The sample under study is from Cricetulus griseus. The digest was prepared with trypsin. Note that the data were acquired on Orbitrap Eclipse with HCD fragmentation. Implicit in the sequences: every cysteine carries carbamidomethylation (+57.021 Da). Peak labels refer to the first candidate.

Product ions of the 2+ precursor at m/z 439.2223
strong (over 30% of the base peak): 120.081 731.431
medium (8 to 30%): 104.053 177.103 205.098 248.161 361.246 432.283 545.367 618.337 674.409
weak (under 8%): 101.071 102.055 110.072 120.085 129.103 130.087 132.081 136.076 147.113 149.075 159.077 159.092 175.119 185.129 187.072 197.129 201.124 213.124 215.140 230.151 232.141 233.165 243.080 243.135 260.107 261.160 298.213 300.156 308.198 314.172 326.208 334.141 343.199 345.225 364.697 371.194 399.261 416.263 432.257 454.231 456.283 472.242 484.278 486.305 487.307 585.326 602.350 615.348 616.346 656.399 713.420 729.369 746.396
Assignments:
175.119  y1 +R
232.141  y2 +G
345.225  y3 +L
432.257  y4 +S
618.337  y5 +W
746.396  y6 +Q
260.107  b2 +MQ
729.369  y6-NH3
364.697  y6-H2O 2+
243.080  b2-NH3
101.071  imm. Q
104.053  imm. M
159.092  imm. W
Suggested sequence: MQWSLGR
Confidence: almost certain
Modified residues: none | Chemical formula: C38H60N12O10S | Calculated monoisotopic mass: 876.4276 Da | Error: +2.8 ppm | Share of listed intensity explained: 19% | Cleavages seen: 6 of 6 | Source protein: Sigma non-opioid intracellular receptor 1 (Sigmar1, A0A3L7I3A5) | Protein positions: 1-7 | Taxon: Cricetulus griseus | Stretches of unproven order: none
Probably co-isolated: FGELALTK, charge 2, m/z 439.75; its peaks: y1 147.113, b2 205.098, y2 248.161, b3 334.141, y3 361.246, y4 432.283, y5 545.367, y6 674.409, y7 731.431